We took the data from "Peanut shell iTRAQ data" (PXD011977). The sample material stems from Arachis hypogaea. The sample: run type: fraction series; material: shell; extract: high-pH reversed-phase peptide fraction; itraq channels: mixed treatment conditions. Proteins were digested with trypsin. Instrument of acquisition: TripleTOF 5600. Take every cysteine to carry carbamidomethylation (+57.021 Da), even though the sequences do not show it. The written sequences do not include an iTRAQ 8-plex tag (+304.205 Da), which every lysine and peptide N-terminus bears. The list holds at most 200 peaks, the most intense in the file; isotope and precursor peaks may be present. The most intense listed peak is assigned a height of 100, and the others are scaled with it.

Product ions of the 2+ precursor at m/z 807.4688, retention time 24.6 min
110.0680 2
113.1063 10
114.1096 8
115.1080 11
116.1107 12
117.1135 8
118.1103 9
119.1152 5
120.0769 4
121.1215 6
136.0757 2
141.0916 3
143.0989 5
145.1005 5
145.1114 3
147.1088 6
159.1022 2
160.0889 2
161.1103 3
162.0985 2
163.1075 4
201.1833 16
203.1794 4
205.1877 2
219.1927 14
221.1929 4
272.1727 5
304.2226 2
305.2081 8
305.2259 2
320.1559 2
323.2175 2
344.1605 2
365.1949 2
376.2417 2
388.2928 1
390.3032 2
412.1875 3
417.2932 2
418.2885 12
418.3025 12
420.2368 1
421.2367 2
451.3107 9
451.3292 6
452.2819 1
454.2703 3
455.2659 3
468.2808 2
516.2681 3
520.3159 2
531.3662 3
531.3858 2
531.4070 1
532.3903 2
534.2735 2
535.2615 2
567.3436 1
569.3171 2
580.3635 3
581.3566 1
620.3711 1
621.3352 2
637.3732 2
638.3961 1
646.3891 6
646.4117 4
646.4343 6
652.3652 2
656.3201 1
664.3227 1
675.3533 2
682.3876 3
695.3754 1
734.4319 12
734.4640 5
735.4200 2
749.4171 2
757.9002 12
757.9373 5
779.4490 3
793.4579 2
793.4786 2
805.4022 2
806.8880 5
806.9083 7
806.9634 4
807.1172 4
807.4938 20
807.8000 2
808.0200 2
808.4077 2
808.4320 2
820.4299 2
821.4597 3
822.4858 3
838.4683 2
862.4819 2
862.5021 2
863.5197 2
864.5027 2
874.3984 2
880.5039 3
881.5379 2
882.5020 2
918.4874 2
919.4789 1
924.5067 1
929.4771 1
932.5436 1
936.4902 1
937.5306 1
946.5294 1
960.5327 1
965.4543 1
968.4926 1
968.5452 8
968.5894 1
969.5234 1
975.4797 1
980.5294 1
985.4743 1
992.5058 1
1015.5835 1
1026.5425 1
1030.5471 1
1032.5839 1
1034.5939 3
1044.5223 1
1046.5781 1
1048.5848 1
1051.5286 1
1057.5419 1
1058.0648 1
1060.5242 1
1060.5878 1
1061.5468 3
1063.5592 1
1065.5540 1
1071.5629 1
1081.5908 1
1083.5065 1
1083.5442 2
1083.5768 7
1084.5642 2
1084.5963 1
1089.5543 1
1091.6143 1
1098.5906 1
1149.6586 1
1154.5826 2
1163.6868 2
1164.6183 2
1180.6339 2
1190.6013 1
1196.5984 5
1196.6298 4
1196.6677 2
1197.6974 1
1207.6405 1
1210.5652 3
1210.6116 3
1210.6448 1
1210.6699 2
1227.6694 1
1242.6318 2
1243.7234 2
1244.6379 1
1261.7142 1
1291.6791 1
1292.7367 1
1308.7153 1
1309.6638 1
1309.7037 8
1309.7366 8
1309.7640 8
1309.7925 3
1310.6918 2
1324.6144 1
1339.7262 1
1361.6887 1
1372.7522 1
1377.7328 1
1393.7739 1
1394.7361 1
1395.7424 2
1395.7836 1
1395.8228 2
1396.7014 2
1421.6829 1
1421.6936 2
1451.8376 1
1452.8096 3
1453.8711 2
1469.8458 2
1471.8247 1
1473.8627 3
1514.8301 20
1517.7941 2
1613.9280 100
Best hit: LIDFSPGEK (0.99)
Modifications: only the fixed ones | Calculated mass: 1612.9286 Da | Explained intensity: 21% | Backbone bonds with an ion: 8 of 8 | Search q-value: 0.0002 | Precursor neutral mass: 1612.923 Da | Order not fixed by the main ion series: none
Peak assignments: [(113.11, "tag reporter"), (114.11, "tag reporter"), (115.11, "tag reporter"), (116.11, "tag reporter"), (117.11, "tag reporter"), (118.11, "tag reporter"), (119.12, "tag reporter"), (121.12, "tag reporter"), (390.30, "a1"), (418.30, "b1"), (451.31, "y1"), (531.39, "b2"), (580.36, "y2"), (637.37, "y3"), (646.41, "b3"), (734.43, "y4"), (793.48, "b4"), (821.46, "y5"), (862.50, "b5-18"), (880.50, "b5"), (968.55, "y6"), (1034.59, "b7"), (1065.55, "y7-18"), (1083.58, "y7"), (1196.63, "y8")]